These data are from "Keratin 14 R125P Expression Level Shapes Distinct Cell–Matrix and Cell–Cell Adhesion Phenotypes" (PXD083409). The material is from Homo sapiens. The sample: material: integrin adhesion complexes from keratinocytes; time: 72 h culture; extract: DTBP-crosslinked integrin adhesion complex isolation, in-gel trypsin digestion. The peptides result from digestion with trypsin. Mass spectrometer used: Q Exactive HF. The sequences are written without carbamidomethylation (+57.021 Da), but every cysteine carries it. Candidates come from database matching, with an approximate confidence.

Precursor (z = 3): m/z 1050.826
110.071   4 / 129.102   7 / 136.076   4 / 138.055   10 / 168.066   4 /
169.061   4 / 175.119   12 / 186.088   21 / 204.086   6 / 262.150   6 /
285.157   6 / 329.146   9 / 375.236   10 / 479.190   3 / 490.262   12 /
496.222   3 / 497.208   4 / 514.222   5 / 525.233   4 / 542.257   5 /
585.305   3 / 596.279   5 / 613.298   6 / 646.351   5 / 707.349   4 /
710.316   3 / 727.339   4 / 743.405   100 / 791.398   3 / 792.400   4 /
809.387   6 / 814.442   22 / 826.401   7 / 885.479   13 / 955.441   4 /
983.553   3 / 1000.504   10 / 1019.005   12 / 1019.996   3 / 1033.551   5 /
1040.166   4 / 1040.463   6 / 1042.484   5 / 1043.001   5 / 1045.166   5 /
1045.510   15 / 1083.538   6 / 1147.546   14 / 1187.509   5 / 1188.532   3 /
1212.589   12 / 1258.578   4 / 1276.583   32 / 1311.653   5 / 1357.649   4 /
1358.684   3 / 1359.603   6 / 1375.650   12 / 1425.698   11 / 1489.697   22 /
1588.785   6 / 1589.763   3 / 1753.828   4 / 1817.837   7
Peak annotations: no ion series assigned
Peptide: unknown